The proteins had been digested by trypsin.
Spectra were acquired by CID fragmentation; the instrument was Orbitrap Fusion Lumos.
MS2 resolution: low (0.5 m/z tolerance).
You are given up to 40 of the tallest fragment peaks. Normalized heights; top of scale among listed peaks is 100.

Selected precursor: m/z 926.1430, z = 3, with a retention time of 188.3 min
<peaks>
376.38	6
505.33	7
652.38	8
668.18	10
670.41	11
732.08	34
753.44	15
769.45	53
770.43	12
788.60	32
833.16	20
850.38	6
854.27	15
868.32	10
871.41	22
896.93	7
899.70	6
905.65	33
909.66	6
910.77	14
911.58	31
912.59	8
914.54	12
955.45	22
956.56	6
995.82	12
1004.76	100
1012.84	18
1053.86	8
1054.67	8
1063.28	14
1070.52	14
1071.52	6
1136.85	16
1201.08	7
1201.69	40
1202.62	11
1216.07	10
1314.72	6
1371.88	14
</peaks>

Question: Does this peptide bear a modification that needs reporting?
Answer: Yep: a TMT 6/10/11-plex tag on the N-terminus and a TMT 6/10/11-plex tag on K20.

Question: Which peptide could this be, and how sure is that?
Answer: [+229.1629]-TTTHVPPELEQIMDSDTFEK[+229.1629] [almost certain, 99%]

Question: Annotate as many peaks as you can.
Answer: 376.38 -> y1, 753.44 -> y4, 868.32 -> y5, 955.45 -> y6, 1070.52 -> y7, 1314.72 -> y9, 1004.76 -> y15++, 670.41 -> b4, 769.45 -> b5, 668.18 -> b10++, 732.08 -> b11++, 788.60 -> b12++, 854.27 -> b13++, 911.58 -> b14++, 1012.84 -> b16++, 1063.28 -> b17++, 1136.85 -> b18++, 1201.08 -> b19++, 850.38 -> y5-H2O, 770.43 -> b5 13C, 956.56 -> y6 13C, 1071.52 -> y7 13C

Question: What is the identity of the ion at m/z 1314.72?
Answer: The signal at m/z 1314.72 is annotated y9: the last 9 residues (IMDSDTFEK), charge 1+.

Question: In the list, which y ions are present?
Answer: y1, y4, y5, y6, y7, y9 and y15.

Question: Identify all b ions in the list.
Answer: b4, b5, b10, b11, b12, b13, b14, b16, b17, b18 and b19.

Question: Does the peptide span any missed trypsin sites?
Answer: No missed cleavages.